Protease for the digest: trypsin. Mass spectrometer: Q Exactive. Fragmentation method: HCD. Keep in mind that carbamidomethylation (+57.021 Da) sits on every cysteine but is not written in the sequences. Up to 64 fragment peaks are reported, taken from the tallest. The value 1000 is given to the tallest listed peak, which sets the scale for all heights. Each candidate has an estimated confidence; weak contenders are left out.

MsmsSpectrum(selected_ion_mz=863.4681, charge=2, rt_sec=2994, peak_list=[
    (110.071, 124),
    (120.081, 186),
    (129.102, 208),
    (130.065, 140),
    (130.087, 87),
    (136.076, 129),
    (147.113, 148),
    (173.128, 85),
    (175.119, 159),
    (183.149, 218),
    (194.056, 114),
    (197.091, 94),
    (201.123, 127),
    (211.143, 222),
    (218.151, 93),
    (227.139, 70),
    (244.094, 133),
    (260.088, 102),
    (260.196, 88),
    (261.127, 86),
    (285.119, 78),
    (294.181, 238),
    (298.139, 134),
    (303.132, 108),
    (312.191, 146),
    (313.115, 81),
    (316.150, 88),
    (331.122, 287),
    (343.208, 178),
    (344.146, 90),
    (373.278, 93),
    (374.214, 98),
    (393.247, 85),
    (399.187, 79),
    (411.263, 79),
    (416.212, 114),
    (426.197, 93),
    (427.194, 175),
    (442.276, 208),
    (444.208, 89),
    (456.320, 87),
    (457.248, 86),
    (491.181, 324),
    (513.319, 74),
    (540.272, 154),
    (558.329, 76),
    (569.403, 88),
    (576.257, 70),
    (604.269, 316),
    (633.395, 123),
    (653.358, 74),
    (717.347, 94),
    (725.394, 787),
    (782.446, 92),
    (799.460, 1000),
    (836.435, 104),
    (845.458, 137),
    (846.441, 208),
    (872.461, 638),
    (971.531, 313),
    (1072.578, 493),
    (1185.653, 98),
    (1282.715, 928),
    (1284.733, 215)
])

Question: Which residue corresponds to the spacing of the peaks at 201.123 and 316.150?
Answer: The two peaks differ by 115.027; this matches aspartate (D), residue mass 115.027.

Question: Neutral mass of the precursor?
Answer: It is 1724.922 Da, since (m/z − 1.00728) × 2 gives that value.

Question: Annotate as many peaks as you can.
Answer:
175.119,y1 +R
343.208,y3 +PA
442.276,y4 +V
725.394,y7 +PGE
872.461,y8 +F
971.531,y9 +V
1072.578,y10 +T
1185.653,y11 +L
1282.715,y12 +P
201.123,b2 +LS
316.150,b3 +D
444.208,b5 +GA
298.139,b3-H2O
426.197,b5-H2O
173.128,a2
416.212,a5
244.094,internal-DGA
260.088,internal-SDG
294.181,internal-PLT-H2O
312.191,internal-PLT
331.122,internal-SDGA
411.263,internal-PLTV
558.329,internal-PLTVF
120.081,immonium F

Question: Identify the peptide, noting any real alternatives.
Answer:
  LSDGAPLTVFPGEVPAR - 90%

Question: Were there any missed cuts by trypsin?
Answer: No missed cleavages.

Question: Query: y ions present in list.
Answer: y1, y3, y4, y7, y8, y9, y10, y11 and y12.

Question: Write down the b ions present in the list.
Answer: b2, b3 and b5.